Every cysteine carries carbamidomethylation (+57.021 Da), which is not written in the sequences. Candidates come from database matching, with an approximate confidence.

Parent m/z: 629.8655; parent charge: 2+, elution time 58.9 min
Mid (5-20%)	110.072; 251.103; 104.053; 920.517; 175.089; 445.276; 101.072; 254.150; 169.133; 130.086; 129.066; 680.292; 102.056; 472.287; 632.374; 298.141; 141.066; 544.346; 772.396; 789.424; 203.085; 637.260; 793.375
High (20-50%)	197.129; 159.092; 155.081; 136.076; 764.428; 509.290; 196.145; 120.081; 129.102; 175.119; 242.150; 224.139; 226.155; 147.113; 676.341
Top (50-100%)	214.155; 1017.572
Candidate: QLPGVGYVAGAVK
Conf.: 90%
Modified residues: none
Formula: C58H95N15O16
Calculated monoisotopic mass: 1257.7081 Da
Share of listed intensity explained: 55%
Bond coverage: 6 of 12
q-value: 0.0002
Protein: Chemotaxis protein, CheW (MXAN_6947, Q1CX11)
Position in protein: 111-123
Observed mass: 1257.716 Da
Assignments:
m/z 147.11: y1 +K
m/z 445.28: y5
m/z 544.35: y6 +V
m/z 764.43: y8 +GY
m/z 920.52: y10 +GV
m/z 1017.57: y11 +P
m/z 509.29: y11 2+
m/z 242.15: b2 +QL
m/z 129.10: y1-H2O
m/z 130.09: y1-NH3
m/z 224.14: b2-H2O
m/z 101.07: a1
m/z 214.16: a2
m/z 129.07: internal AG
m/z 155.08: internal PG
m/z 254.15: internal PGV
m/z 136.08: immonium Y

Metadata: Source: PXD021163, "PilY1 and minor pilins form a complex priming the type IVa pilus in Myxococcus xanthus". The material is from Myxococcus xanthus DK 1622. Conditions of this sample: strain: DK1622 derivative. Protein digestion was performed with trypsin. The instrument in this experiment was Q Exactive.